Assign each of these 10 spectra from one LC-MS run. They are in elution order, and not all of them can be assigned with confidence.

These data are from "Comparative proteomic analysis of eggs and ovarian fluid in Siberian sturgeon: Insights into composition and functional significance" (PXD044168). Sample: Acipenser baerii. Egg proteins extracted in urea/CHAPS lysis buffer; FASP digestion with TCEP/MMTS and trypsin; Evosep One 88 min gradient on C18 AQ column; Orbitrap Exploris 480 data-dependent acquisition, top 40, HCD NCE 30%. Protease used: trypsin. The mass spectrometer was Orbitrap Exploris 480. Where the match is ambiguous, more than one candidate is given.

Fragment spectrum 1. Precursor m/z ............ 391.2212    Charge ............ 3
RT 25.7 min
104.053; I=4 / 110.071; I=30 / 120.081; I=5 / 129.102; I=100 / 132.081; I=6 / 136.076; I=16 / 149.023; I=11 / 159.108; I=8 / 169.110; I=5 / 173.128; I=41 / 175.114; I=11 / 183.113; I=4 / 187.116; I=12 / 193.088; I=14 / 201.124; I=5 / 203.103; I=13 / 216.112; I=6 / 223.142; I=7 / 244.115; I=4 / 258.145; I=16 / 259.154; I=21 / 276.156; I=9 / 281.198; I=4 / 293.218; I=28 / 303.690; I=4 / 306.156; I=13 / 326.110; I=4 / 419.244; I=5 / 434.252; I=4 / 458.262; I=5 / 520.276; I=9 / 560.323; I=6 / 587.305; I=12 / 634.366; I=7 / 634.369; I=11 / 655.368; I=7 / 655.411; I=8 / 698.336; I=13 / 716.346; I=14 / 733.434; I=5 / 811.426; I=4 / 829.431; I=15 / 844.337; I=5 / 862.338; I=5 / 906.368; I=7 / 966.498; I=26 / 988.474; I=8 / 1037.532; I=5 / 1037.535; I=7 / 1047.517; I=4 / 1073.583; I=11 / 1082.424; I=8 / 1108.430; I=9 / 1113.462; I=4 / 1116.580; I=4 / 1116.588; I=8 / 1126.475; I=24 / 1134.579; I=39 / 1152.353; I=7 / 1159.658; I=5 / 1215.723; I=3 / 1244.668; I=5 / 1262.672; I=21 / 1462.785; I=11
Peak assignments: [(634.369, "y5"), (733.434, "y6"), (129.102, "y1-H2O"), (187.116, "y3-NH3++"), (104.053, "immonium M"), (110.071, "immonium H")]
Best match: HLEGVLMRSK via the M+2 peak (35%); alternatively KPSDRRQQR via the M+1 peak (20%)
Measured neutral mass: 1170.642 Da (M+2 peak)

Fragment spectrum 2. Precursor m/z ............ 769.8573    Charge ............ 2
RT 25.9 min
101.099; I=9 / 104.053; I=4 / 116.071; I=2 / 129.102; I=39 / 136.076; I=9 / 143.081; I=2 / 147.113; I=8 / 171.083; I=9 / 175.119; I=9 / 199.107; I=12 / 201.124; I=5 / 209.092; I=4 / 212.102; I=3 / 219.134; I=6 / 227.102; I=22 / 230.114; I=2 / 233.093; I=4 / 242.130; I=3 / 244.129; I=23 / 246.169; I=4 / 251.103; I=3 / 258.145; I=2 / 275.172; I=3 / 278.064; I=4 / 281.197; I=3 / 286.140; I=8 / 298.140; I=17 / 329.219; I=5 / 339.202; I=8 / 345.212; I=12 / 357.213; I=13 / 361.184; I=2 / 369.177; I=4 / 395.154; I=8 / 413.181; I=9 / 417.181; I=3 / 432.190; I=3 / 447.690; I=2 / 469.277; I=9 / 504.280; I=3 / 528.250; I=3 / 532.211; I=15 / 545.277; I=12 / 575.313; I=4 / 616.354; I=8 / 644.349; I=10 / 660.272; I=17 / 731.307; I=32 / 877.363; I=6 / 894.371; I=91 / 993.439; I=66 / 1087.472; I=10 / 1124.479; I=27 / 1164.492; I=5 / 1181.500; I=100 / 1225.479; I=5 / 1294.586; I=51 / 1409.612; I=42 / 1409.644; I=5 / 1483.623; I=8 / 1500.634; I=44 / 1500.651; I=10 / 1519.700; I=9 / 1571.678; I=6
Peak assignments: [(175.119, "y1"), (395.154, "y3"), (532.211, "y4"), (660.272, "y5"), (731.307, "y6"), (894.371, "y7"), (447.690, "y7++"), (993.439, "y8"), (1124.479, "y9"), (1181.500, "y10"), (1294.586, "y11"), (1409.612, "y12"), (244.129, "b2"), (357.213, "b3"), (545.277, "b5"), (644.349, "b6"), (227.102, "b2-NH3"), (339.202, "b3-H2O"), (528.250, "b5-NH3"), (329.219, "a3"), (286.140, "internal DIG"), (417.181, "internal DIGM"), (104.053, "immonium M"), (136.076, "immonium Y")]
Best match: KDIGMVYAQHC[+45.9877]AR via the M+1 peak (99%)
Measured neutral mass: 1537.700 Da (M+1 peak)

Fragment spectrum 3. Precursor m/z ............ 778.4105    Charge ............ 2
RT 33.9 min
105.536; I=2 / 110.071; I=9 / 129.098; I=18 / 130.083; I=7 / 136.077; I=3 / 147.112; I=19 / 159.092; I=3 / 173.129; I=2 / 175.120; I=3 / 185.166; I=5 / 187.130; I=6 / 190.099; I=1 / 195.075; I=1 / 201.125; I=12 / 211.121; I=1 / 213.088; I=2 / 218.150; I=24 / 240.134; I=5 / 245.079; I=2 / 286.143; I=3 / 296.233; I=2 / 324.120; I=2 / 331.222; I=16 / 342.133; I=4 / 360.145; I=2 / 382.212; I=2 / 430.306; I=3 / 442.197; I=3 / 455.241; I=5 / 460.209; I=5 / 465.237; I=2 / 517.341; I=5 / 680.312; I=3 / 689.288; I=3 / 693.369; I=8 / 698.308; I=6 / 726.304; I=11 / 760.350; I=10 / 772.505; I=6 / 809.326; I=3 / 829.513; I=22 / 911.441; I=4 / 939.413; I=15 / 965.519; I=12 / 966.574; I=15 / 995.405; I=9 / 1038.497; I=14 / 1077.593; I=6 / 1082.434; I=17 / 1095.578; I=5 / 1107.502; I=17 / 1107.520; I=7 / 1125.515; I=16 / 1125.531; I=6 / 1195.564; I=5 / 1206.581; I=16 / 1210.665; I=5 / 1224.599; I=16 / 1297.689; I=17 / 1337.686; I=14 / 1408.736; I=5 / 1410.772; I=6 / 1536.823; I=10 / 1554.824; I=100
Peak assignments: [(147.112, "y1"), (218.150, "y2"), (430.306, "y4"), (517.341, "y5"), (772.505, "y8"), (829.513, "y9"), (966.574, "y10"), (1210.665, "y12"), (1297.689, "y13"), (1410.772, "y14"), (460.209, "b5"), (726.304, "b7"), (939.413, "b10"), (1038.497, "b11"), (1125.515, "b12"), (1224.599, "b13"), (1337.686, "b14"), (1408.736, "b15"), (201.125, "y2-NH3"), (1077.593, "y11-H2O"), (240.134, "b3-H2O"), (442.197, "b5-H2O"), (1107.502, "b12-H2O"), (1206.581, "b13-H2O"), (1554.824, "precursor"), (245.079, "internal DE"), (110.071, "immonium H")]
Best match: GSLSDEHGGVVSVLAK via the M+1 peak (99%)
Measured neutral mass: 1554.806 Da (M+1 peak)

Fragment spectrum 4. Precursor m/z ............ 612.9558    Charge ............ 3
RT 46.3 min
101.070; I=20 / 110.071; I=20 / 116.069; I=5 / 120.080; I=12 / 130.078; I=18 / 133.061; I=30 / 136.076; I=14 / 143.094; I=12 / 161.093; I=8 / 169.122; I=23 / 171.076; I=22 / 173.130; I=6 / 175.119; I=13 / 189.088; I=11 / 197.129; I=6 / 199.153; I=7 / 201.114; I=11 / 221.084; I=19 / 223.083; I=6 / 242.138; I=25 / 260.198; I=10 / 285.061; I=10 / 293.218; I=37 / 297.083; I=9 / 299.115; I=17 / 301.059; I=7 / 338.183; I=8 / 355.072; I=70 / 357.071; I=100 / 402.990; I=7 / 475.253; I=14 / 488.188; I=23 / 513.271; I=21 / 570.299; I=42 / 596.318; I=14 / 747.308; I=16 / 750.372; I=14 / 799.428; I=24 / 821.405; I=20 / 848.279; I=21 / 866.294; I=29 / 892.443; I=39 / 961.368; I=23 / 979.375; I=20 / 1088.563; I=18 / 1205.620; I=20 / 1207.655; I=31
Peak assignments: [(750.372, "y7"), (821.405, "y8"), (892.443, "y9"), (1088.563, "y11"), (189.088, "b2"), (747.308, "b7"), (171.076, "b2-H2O"), (161.093, "a2"), (101.070, "immonium Q")]
Best match: STAPDM[+15.9949]QPVAAAC[+45.9877]NVAVK via the M+2 peak (90%)
Measured neutral mass: 1835.846 Da (M+2 peak)

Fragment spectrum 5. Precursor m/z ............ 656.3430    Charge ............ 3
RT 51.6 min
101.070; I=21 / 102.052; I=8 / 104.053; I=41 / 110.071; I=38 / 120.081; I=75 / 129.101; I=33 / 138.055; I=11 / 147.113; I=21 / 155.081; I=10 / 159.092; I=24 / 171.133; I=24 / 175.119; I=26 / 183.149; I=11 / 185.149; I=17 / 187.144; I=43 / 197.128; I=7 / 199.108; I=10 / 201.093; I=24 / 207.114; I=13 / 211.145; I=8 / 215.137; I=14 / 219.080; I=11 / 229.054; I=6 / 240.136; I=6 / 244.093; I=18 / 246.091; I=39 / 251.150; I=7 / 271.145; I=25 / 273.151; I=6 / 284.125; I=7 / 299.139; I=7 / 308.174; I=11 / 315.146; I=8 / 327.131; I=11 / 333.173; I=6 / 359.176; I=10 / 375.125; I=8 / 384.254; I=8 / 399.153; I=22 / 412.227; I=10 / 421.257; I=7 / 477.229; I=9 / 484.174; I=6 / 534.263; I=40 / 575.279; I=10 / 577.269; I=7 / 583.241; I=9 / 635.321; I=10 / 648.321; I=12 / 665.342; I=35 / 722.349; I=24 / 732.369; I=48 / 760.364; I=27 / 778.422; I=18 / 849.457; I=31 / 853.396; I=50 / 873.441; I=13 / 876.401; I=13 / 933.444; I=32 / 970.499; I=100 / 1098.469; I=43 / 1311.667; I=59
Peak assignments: [(175.119, "y1"), (760.364, "y6"), (873.441, "y7"), (970.499, "y8"), (665.342, "b6"), (333.173, "b6++"), (778.422, "b7"), (849.457, "b8"), (648.321, "b6-NH3"), (101.070, "immonium Q"), (110.071, "immonium H"), (120.081, "immonium F")]
Best match: HQTLQGLAFPLQEEAQR via the M+1 peak (90%)
Measured neutral mass: 1966.007 Da (M+1 peak)

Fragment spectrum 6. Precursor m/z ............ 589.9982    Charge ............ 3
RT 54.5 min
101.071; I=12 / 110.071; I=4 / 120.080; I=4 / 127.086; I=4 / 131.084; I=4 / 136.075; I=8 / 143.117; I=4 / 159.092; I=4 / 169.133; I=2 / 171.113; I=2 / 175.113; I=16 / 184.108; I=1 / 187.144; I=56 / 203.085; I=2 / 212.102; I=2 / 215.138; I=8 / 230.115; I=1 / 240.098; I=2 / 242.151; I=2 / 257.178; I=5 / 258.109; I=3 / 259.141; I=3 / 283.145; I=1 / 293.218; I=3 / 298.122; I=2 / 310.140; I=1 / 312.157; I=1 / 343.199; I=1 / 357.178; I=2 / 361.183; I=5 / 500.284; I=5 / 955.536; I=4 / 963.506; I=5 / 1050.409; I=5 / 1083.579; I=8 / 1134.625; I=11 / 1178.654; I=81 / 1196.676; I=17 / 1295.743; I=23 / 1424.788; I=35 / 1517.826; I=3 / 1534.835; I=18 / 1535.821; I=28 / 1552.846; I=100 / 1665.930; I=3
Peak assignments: [(500.284, "y4"), (955.536, "y8"), (1196.676, "y10"), (1295.743, "y11"), (1424.788, "y12"), (1552.846, "y13"), (1665.930, "y14"), (215.138, "b2"), (343.199, "b3"), (1178.654, "y10-H2O"), (1534.835, "y13-H2O"), (1535.821, "y13-NH3"), (187.144, "a2"), (143.117, "internal AV-CO"), (171.113, "internal AV"), (230.115, "internal QE-CO"), (240.098, "internal QE-H2O"), (242.151, "internal IQ"), (258.109, "internal QE"), (357.178, "internal QEV"), (101.071, "immonium Q")]
Best match: TIQEVLQAVREPVER via the M+1 peak (99%)
Measured neutral mass: 1766.973 Da (M+1 peak)

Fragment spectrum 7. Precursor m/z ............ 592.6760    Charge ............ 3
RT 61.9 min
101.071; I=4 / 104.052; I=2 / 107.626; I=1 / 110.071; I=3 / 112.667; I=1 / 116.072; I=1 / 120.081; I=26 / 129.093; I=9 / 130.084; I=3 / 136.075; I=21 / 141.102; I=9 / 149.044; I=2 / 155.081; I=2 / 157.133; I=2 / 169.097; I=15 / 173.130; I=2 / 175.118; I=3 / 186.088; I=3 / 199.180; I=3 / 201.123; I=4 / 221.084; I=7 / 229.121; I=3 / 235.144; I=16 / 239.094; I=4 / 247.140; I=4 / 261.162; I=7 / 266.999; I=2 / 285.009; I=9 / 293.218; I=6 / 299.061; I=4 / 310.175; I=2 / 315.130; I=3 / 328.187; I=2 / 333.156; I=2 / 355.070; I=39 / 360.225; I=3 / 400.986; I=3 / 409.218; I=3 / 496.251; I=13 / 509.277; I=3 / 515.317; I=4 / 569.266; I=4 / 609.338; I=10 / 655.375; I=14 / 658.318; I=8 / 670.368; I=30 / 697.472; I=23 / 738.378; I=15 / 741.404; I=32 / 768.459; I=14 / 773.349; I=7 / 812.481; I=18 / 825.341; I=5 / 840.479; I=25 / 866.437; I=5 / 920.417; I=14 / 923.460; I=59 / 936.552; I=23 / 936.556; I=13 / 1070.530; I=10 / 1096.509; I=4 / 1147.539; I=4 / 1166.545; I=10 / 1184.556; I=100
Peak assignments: [(515.317, "y5"), (655.375, "y7"), (328.187, "y7++"), (768.459, "y8"), (936.552, "y10"), (670.368, "b5"), (741.404, "b6"), (840.479, "b7"), (201.123, "y4-NH3++"), (812.481, "a7")]
Best match: RWVLDAVPAIGT[-18.0106]PSALK (30%)
Measured neutral mass: 1775.006 Da

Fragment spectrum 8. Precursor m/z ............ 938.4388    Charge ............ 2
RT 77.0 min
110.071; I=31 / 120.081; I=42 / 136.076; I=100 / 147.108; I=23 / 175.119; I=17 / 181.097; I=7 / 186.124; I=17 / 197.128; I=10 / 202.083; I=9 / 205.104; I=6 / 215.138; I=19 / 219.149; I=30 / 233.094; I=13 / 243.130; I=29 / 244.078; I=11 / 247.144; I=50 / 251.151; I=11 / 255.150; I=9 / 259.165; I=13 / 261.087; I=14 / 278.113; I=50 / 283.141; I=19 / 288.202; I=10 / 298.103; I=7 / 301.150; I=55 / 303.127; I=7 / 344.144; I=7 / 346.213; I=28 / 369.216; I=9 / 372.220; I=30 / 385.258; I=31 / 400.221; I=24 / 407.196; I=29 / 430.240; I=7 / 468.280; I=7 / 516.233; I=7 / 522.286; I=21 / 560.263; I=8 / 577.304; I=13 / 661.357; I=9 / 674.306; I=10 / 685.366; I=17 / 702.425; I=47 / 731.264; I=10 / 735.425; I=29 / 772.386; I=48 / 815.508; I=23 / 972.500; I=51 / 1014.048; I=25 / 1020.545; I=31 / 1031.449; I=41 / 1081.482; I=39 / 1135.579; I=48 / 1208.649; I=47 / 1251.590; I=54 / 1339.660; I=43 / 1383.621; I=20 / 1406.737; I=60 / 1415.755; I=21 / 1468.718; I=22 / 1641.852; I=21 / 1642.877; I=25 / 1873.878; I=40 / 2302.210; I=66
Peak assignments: [(522.286, "y4"), (685.366, "y5"), (772.386, "y6"), (972.500, "y8"), (1135.579, "y9"), (1339.660, "y11"), (1468.718, "y12"), (278.113, "b2"), (261.087, "b2-NH3"), (120.081, "immonium F"), (136.076, "immonium Y")]
Best match: YNEEGFYSISYDFIK via the M+1 peak (90%)
Measured neutral mass: 1874.863 Da (M+1 peak)

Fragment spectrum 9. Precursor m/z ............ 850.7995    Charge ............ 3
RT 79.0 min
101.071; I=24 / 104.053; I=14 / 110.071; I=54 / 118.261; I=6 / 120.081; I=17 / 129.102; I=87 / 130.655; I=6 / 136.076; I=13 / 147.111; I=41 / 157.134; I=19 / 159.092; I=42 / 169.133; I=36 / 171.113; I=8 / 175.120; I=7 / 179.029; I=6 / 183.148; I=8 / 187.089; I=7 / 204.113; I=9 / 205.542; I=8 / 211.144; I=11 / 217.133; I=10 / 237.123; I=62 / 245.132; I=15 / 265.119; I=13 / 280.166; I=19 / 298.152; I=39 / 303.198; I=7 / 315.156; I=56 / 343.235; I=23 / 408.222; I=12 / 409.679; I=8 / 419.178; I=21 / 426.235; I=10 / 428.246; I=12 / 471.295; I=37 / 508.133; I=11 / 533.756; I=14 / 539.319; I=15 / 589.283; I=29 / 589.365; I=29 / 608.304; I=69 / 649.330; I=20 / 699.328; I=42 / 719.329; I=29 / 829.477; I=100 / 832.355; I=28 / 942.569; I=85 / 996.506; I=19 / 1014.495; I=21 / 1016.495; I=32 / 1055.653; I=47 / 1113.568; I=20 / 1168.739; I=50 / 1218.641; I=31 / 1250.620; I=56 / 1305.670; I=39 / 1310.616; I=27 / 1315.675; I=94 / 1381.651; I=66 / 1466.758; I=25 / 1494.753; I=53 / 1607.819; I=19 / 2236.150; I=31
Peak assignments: [(147.111, "y1"), (303.198, "y3"), (471.295, "y5"), (829.477, "y9"), (942.569, "y10"), (1055.653, "y11"), (1168.739, "y12"), (1218.641, "y23++"), (428.246, "b4"), (1113.568, "b10"), (1250.620, "b11"), (1381.651, "b12"), (1494.753, "b13"), (1607.819, "b14"), (129.102, "y1-H2O"), (157.134, "a2"), (171.113, "internal LG"), (245.132, "internal ML"), (104.053, "immonium M"), (110.071, "immonium H"), (159.092, "immonium W")]
Best match: IAKDEGWLAEHMLILGLTSPAGVK via the M+1 peak (90%)
Measured neutral mass: 2549.377 Da (M+1 peak)

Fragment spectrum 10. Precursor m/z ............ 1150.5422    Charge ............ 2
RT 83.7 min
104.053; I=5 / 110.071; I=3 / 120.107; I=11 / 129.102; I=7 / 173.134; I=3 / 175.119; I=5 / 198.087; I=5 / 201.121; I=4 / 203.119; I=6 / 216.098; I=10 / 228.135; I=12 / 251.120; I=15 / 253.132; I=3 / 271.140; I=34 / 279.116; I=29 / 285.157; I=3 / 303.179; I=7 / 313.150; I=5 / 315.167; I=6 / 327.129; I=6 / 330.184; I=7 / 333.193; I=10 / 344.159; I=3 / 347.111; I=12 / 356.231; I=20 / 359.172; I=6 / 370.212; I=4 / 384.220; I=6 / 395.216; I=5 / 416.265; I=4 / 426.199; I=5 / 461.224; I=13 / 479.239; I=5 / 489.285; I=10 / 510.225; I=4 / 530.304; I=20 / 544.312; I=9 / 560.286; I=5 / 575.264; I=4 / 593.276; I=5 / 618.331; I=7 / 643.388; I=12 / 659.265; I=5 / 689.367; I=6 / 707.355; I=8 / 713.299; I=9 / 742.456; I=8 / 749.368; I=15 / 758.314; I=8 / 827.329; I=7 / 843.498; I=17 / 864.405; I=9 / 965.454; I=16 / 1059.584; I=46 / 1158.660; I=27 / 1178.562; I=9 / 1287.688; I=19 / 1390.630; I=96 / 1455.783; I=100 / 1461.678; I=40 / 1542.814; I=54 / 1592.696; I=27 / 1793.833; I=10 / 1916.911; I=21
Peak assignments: [(333.193, "y2"), (489.285, "y4"), (618.331, "y5"), (749.368, "y6"), (864.405, "y7"), (965.454, "y8"), (1178.562, "y10"), (1390.630, "y12"), (1461.678, "y13"), (1592.696, "y14"), (279.116, "b2"), (593.276, "b5"), (129.102, "y1-H2O"), (575.264, "b5-H2O"), (251.120, "a2"), (315.167, "internal VQS"), (327.129, "internal PDN"), (426.199, "internal PDNV"), (104.053, "immonium M")]
Best match: FMVQSLMAPDNVTDMEGVWK via the M+2 peak (99%)
Measured neutral mass: 2299.070 Da (M+2 peak)